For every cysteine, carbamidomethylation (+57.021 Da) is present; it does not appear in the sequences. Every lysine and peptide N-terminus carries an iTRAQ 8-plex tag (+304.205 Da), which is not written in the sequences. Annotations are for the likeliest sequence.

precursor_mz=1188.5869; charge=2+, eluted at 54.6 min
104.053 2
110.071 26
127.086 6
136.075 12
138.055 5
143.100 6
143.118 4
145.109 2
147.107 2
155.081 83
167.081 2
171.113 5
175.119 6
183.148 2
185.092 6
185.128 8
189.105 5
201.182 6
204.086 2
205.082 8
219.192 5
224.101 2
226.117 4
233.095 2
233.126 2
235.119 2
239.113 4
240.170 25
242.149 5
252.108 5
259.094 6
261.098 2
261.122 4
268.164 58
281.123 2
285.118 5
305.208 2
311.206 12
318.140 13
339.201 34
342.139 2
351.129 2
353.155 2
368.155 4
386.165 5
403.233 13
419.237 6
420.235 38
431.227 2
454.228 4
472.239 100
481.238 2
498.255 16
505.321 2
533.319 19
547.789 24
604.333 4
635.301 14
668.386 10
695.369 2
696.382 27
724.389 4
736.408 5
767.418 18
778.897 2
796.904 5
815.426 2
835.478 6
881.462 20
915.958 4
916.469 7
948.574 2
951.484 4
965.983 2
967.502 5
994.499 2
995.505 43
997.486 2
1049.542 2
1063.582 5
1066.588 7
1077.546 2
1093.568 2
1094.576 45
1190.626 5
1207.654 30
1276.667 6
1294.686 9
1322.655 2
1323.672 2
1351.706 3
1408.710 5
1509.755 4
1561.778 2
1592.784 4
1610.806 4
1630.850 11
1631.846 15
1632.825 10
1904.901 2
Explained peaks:
205.082 → y2 +AD
472.239 → y5 +PGI
635.301 → y6 +Y
420.235 → b1 +D
533.319 → b2 +L
696.382 → b3 +Y
767.418 → b4 +A
881.462 → b5 +N
995.505 → b6 +N
1094.576 → b7 +V
1207.654 → b8 +L
1294.686 → b9 +S
1351.706 → b10 +G
1408.710 → b11 +G
1509.755 → b12 +T
1610.806 → b13 +T
1904.901 → b15 +MY
454.228 → y5-H2O
1077.546 → b7-NH3
1190.626 → b8-NH3
1276.667 → b9-H2O
505.321 → a2
668.386 → a3
967.502 → a6
127.086 → internal PG-CO
143.118 → internal GI-CO
155.081 → internal PG
171.113 → internal GI
185.128 → internal IA
233.095 → internal TM
233.126 → internal YP-CO
242.149 → internal GIA
261.122 → internal YP
268.164 → internal PGI
318.140 → internal YPG
339.201 → internal PGIA
431.227 → internal YPGI
104.053 → immonium M
136.075 → immonium Y
305.208 → whole tag
First choice: DLYANNVLSGGTTMYPGIAD
Confidence: firm
Formula: C97[13C]7H162N25[15N]O35S; Theoretical neutral mass: 2375.1622 Da; Intensity explained: 66%; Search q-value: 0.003; Termini: one end was not made by the enzyme

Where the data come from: Proteins were digested with trypsin. Analysis was carried out on Q Exactive.